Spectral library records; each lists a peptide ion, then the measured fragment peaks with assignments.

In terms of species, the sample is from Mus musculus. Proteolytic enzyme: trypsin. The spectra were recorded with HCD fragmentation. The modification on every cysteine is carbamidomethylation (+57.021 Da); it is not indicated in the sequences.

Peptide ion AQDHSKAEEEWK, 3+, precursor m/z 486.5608
102.055	19	Imm-E
110.072	60	Imm-H
129.102	100	y1-18
130.065	13	?
130.086	56	y1-17
136.076	9	?
147.113	59	y1
159.092	76	Imm-W
166.050	13	?
170.060	9	?
173.092	8	AE-28 internal
183.077	26	b2-17
185.165	8	?
200.103	14	b2
201.087	9	AE internal
223.155	19	?
225.098	20	HS internal
241.082	9	EE-18 internal
251.150	12	?
253.093	40	DH internal
258.145	7	?
259.092	9	EE internal
262.140	11	?
288.170	12	?
298.155	9	?
316.166	11	y2-17
333.192	50	y2
364.125	12	?
378.852	15	?
444.224	8	y3-18
572.276	9	y9^2
580.256	10	?
584.315	19	?
591.278	11	y4
685.309	9	y11-17^2
697.397	8	?
720.318	9	y5
791.356	16	y6
826.442	8	?
1006.485	13	y8
Reliability: very strong, 99%

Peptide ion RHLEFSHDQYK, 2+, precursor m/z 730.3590
101.071	7	Imm-Q
110.072	39	Imm-H
112.087	7	Imm-R-17
129.102	30	y1-18
130.086	15	y1-17
136.076	14	Imm-Y
147.113	22	y1
157.108	14	?
242.150	8	?
244.093	11	DQ internal
253.093	11	HD internal
277.141	8	b2-17
294.167	7	b2
310.176	23	y2
371.212	10	?
407.251	9	b3
420.224	12	y3-18
421.208	27	y3-17
438.235	9	y3
440.232	12	?
445.225	8	b7-18^2
454.230	9	b7^2
475.751	8	?
503.228	7	b8-17^2
511.744	100	b8^2
520.257	36	?
536.294	22	b4
553.262	15	y4
561.775	16	?
575.773	52	b9^2
643.307	8	y10-18^2
655.367	8	a5
683.362	17	b5
742.399	9	a6
752.384	10	b6-18
770.394	28	b6
879.457	13	a7
907.453	13	b7
1005.452	8	b8-17
1022.481	43	b8
Reliability: very strong, 99%

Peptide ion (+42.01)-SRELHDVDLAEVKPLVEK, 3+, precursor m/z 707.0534
102.055	13	a1
110.072	24	Imm-H
120.081	26	?
129.102	43	y1-18
130.086	17	y1-17
147.113	20	y1
173.128	5	?
183.149	11	PL-28 internal
187.108	6	?
199.071	6	?
201.087	5	AE internal
201.124	9	?
211.144	18	PL internal
217.082	5	?
258.145	14	y2-18
276.155	9	y2
310.212	12	PLV internal
319.174	15	?
333.171	16	b5^2
354.693	7	?
390.685	74	b6^2
426.222	12	?
438.308	6	VKPL internal
439.255	9	PLVE internal
440.219	8	b7^2
488.730	5	b8-18^2
497.733	100	b8^2
500.282	6	a4
528.277	19	b4
554.274	13	b9^2
567.351	5	y5-18
585.360	40	y5
589.792	6	b10^2
654.315	9	b11^2
665.337	7	b5
713.455	8	y6
780.362	15	b6
941.569	8	y8
994.459	16	b8
1012.605	7	y9
Reliability: very strong, 99%